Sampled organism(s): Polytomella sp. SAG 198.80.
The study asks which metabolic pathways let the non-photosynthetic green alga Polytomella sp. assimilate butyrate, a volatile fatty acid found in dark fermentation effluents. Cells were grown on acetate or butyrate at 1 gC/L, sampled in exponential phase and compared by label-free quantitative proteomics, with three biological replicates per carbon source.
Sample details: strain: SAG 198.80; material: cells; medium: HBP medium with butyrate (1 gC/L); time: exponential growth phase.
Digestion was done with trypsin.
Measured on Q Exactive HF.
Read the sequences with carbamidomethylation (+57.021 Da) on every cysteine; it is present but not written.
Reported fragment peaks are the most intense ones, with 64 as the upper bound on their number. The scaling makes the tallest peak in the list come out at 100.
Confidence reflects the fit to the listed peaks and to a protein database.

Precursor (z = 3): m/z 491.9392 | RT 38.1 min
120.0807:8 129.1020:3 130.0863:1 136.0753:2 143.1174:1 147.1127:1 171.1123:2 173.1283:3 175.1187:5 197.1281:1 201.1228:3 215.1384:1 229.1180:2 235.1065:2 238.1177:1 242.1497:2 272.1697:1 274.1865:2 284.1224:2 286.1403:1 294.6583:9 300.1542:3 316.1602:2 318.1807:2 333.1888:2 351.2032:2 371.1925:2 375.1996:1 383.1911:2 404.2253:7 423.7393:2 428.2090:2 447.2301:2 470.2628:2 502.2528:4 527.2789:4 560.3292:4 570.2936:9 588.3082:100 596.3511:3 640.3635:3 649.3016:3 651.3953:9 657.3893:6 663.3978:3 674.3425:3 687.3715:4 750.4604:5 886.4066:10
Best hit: VAALDIGFVPSASAR
Match confidence: confident
PTMs: none | Calculated mass: 1472.7987 Da | Precursor mass error: -2.0 ppm | Residues the ladder does not order: V1-A2, L4-D5, I6-G7, P10-S11, S13-A14
Assigned peaks:
- 588.3082: y6
- 570.2936: y6-H2O
- 294.6583: y6++
- 120.0807: imm. F
- 404.2253: y4
- 175.1187: y1
- 687.3715: y7
- 640.3635: b7
- 300.1542: internal ALD
- 201.1228: internal LD-CO
- 371.1925: internal AALD
- 171.1123: b2
- 470.2628: b5
- 333.1888: y3
- 316.1602: y3-NH3
- 242.1497: b3
- 318.1807: internal IGF
- 229.1180: internal LD
- 286.1403: y6-NH3++
- 143.1174: a2
- 197.1281: internal VP